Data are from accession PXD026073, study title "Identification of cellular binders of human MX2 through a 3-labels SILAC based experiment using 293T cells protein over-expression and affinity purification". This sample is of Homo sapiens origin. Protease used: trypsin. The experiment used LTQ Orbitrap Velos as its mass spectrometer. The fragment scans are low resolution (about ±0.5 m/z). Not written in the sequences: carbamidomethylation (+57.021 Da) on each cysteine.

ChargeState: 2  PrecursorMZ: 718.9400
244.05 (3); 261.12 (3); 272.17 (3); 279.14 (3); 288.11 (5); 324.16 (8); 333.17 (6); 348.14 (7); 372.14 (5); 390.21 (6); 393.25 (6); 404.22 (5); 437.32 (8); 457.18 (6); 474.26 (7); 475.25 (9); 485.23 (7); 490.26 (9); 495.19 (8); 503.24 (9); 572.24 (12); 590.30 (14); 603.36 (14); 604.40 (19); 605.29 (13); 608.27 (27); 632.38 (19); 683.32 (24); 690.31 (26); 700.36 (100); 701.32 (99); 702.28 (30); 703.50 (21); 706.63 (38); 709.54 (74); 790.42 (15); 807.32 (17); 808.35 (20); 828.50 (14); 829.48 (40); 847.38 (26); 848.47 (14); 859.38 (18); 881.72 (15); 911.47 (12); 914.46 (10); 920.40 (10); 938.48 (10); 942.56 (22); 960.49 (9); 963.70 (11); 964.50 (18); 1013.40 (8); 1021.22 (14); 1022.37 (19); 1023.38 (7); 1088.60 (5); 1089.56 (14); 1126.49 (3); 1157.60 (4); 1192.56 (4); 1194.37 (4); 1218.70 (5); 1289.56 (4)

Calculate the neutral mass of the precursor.
It comes to 1435.865 Da, via (m/z − 1.00728) × 2.

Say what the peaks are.
- y3, 393.25
- y7, 829.48
- y8, 942.56
- y9, 1089.56
- y10, 1218.70
- y11, 1289.56
- b3, 348.14
- b4, 495.19
- b5, 608.27
- b10, 1157.60
- b5-H2O, 590.30
- a7, 790.42
- p-H2O^2, 709.54

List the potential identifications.
FAEFLLPLLIEK(+4.03)
Confidence in the match: 99%